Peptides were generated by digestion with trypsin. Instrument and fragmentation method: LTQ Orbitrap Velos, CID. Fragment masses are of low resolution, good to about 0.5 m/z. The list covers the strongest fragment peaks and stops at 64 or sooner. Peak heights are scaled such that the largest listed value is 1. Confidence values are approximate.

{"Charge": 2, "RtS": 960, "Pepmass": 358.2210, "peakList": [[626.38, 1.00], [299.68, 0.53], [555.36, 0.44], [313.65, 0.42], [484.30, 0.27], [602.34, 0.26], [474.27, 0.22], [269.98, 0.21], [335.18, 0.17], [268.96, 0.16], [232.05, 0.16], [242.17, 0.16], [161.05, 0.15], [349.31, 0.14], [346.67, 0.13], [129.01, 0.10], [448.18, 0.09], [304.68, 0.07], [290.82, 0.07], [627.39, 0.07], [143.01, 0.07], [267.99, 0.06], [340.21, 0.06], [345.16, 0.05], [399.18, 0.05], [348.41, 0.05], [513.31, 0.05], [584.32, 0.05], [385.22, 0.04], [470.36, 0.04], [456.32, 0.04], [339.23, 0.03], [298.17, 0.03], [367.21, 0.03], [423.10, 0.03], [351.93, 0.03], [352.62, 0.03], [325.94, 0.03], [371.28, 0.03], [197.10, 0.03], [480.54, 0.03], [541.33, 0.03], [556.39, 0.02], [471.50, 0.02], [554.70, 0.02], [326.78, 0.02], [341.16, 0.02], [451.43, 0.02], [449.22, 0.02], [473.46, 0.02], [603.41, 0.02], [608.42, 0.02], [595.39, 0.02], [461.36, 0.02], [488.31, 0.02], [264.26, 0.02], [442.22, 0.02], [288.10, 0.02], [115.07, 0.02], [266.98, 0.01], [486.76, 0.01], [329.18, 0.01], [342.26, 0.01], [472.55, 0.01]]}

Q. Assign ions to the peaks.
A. 161.05 [y2+], 232.05 [y3+], 345.16 [y4+], 474.27 [y5+], 602.34 [y6+], 242.17 [b2+], 371.28 [b3+], 484.30 [b4+], 555.36 [b5+], 626.38 [b6+], 313.65 [b6++], 584.32 [y6-H2O+], 349.31 [prec-H2O++], 556.39 [b5+ isotope], 603.41 [y6+ isotope], 627.39 [b6+ isotope]

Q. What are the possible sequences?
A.
1) IKEIAAA (prob. 99%)

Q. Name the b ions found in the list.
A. b2, b3, b4, b5 and b6.

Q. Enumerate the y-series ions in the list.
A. y2, y3, y4, y5 and y6.

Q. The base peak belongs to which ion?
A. m/z 626.38 is b6+: the first 6 residues (IKEIAA), charge 1+.

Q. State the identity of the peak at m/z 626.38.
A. The ion observed at m/z 626.38 is b6+. It represents the first 6 residues (IKEIAA), charge 1+.